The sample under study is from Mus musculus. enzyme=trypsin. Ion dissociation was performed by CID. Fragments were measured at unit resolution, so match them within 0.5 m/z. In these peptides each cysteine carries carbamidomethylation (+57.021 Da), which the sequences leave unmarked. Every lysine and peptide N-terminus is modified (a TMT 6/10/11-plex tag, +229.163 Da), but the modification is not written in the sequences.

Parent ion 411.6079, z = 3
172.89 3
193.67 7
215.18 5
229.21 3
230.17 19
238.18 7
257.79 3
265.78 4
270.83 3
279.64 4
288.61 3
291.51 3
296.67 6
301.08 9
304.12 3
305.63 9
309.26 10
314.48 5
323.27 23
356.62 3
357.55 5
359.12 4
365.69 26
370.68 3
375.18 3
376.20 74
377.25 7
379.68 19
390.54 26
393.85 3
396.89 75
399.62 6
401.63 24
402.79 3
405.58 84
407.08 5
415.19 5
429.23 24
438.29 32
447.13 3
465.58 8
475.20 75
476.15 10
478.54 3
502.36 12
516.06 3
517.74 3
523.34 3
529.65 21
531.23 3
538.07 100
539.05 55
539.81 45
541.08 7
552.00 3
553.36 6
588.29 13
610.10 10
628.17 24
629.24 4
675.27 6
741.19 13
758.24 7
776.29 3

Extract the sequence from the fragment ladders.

The precursor, m/z 411.6079 with charge state 3+, has neutral mass 1231.802 Da.

For the y series, read from the C-terminus and start from water plus a proton (19.018):
y1 376.20: +357.18 = K(+229.16)
y2 475.20: +99.00 = V
y3 588.29: +113.09 = L/I
y4 675.27: +86.98 = S
y5 776.29: +101.02 = T
Step from the last y ion to MH+: 456.52 = a gap, perhaps A + R, or L/I + N, or Q + V, after taking off the terminal +229.16

Reading, N- to C-terminus: (456.52 Da)TSLVK (unresolved stretches are given as masses). L is written for L/I.

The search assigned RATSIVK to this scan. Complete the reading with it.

456.52 = [+229.1629]-RA (calculated 456.301)
Total: 1231.802 Da calculated, 1231.802 Da from the precursor.

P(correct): 0.99
Assignments: 323.27 (b4²⁺) | 376.20 (y1) | 377.25 (y1 M+1) | 379.68 (b5²⁺ or y5-H2O²⁺) | 405.58 (precursor-H2O³⁺) | 429.23 (b6²⁺ or a2) | 475.20 (y2) | 476.15 (y2 M+1) | 588.29 (y3) | 675.27 (y4) | 776.29 (y5)